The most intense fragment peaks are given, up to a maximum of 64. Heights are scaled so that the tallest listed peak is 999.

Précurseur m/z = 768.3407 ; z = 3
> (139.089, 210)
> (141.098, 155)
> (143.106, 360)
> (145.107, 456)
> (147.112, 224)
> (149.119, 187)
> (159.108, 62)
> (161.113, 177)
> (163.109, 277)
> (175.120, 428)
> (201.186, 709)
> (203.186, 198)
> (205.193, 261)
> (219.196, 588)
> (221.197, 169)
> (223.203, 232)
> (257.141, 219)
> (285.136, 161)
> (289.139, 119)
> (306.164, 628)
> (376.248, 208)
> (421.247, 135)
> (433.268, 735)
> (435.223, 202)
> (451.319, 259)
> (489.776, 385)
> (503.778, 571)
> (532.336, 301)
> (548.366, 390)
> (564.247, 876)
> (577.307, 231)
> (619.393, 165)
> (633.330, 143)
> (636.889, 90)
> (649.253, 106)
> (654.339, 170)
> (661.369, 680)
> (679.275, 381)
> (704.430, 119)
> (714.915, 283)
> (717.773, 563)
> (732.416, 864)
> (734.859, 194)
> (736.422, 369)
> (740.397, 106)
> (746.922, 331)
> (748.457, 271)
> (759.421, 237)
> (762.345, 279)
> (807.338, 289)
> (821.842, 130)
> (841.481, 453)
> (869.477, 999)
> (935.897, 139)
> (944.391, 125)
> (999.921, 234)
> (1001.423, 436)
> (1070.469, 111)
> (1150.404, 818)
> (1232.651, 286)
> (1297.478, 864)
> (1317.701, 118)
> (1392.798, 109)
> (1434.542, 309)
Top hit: [iTRAQ8plex]-QVEAHHFC[Methylthio]GHQN[Deamidated]EEMR
Reliability: near certain, 99%
Also possible: none close
Explained intensity: 55%
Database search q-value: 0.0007
Protein: Uncharacterized protein (LLUT_LOCUS34158, A0AAV1YGN8)
Location: 54-69
Labelled peaks:
mz,ion
175.120,y1+
306.164,y2+
564.247,y4+
679.275,y5+
807.338,y6+
944.391,y7+
1001.423,y8+
1150.404,y9+
1297.478,y10+
649.253,y10++
1434.542,y11+
717.773,y11++
433.268,b1+
532.336,b2+
661.369,b3+
732.416,b4+
869.477,b5+
503.778,b6++
577.307,b7++
704.430,a4+
841.481,a5+
762.345,p-H2O+++
257.141,int. HF-CO
285.136,int. HF

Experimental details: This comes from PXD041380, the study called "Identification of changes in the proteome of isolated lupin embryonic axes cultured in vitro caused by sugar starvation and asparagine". The study's record names Lupinus albus and Lupinus mutabilis. Recorded for this sample: material: embryonic axes; time: 96 h in vitro culture; medium: Heller medium. Proteolytic enzyme: trypsin. Measurements were performed with Q Exactive as the instrument.